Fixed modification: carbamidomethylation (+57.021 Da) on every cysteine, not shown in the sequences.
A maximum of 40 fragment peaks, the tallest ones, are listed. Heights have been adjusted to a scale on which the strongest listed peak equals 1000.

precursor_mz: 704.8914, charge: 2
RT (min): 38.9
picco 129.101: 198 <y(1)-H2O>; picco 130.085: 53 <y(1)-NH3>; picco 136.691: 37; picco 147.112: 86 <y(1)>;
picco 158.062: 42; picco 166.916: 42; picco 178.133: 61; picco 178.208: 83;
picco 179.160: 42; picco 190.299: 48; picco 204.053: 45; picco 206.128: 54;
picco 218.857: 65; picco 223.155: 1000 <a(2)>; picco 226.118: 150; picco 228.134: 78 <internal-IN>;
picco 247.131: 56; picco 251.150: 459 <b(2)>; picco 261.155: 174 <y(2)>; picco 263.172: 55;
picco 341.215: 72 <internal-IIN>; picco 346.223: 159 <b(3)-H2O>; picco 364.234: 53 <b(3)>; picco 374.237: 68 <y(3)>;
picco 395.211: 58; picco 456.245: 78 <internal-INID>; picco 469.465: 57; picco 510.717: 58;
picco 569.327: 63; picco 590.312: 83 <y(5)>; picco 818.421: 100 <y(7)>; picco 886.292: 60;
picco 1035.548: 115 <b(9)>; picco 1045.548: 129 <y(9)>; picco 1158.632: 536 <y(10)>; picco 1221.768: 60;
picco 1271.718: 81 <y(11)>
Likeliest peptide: HIINIDLSELNK [99%]
Modifications: none
Molecular formula: C62H105N17O20
Calculated mass: 1407.7722 Da
Precursor mass error: -2.8 ppm
Matched intensity: 76%
Cleavages seen: 8 of 11
Organism: Flavobacterium johnsoniae
Order not fixed by the main ion series: N4-I5, D6-L7, S8-E9

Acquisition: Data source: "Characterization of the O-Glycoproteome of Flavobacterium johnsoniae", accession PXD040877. The sample under study is from Flavobacterium johnsoniae UW101. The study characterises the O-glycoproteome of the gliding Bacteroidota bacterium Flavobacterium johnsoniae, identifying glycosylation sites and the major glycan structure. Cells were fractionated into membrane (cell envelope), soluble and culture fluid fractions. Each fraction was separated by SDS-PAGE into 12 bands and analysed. Experimental condition: strain: UW101; extract: SDS-PAGE gel bands, trypsin digest. Digestion: trypsin. The measurements were made on Orbitrap Fusion Lumos.